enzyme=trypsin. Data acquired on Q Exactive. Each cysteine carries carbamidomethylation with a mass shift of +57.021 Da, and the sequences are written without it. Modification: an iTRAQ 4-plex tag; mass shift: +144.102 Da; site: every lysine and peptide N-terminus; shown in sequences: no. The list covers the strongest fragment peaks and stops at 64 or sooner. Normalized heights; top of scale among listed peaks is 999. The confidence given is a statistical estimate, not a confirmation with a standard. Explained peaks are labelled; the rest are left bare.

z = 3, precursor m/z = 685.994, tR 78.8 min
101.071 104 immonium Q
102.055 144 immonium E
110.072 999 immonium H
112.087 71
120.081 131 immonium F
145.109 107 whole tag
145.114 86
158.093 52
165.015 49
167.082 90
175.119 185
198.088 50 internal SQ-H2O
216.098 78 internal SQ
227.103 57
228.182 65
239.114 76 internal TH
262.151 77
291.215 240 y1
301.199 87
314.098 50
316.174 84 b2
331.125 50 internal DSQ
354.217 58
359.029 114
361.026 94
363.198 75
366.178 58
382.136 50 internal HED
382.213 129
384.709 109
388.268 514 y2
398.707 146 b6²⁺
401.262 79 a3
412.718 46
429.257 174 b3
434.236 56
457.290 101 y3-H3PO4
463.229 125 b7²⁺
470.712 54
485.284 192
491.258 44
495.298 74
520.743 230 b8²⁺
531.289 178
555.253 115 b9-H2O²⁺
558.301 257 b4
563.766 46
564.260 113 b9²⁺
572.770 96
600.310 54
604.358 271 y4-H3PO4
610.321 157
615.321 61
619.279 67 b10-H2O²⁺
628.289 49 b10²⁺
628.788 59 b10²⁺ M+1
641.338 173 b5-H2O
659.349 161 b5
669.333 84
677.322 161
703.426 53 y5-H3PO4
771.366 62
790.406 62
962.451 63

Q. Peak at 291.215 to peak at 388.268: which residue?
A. A residue mass of 97.053, that of proline (P), matches the observed gap of 97.053.

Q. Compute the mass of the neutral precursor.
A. (m/z − 1.00728) × 3 = 2054.960 Da.

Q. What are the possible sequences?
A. GNLETHEDSQVFS[Phospho]PK
Confidence: high, 99%

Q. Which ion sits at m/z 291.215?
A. m/z 291.215 is y1: the last residue (K), charge 1+.

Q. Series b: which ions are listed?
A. b2, b3, b4, b5, b6, b7, b8, b9 and b10.